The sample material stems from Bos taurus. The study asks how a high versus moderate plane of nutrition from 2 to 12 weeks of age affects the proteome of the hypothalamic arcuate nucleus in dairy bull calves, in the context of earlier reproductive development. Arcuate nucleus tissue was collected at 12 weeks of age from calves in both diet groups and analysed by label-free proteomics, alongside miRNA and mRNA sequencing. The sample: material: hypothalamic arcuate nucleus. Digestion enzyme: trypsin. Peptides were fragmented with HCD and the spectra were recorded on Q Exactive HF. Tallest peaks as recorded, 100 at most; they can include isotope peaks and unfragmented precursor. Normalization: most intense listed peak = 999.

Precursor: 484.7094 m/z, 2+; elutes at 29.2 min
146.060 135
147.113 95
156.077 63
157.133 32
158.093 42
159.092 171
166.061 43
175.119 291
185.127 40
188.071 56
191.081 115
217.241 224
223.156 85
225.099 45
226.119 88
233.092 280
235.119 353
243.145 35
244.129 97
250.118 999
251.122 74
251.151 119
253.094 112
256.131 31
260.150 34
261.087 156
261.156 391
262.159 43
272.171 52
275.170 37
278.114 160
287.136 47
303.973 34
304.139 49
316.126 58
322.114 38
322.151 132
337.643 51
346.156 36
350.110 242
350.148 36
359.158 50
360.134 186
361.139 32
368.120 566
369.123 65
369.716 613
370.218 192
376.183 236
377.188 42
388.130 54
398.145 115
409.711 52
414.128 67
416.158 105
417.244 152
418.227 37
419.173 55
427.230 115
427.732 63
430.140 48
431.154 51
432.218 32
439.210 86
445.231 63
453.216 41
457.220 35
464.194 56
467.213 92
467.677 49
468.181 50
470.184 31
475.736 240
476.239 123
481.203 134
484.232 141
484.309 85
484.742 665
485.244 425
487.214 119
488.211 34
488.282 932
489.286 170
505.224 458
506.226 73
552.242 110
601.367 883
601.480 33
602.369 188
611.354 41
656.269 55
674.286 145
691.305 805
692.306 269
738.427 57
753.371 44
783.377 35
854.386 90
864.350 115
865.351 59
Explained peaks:
250.118	a(2)
691.305	y(5)
505.224	y(4)
261.156	y(2)
692.306	y(5) M+1
376.183	y(3)
159.092	Imm-W
278.114	b(2)
261.087	b(2)-17
487.214	y(4)-18
244.129	y(2)-17
147.113	y(1)
251.122	a(2) M+1
506.226	y(4) M+1
464.194	b(3)
419.173	y(6)-17^2
431.154	int(WED)
337.643	y(5)-17^2
359.158	y(3)-17
262.159	y(2) M+1
377.188	y(3) M+1
346.156	y(5)^2
243.145	y(2)-18
Rank 1: NYWEDNK
Certainty: firm
Modified residues: none | Chemical formula: C43H57N11O15 | Cleavages seen: 5 of 6 | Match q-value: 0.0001 | Neutral mass: 967.404 Da | Order taken from the database: N1-Y2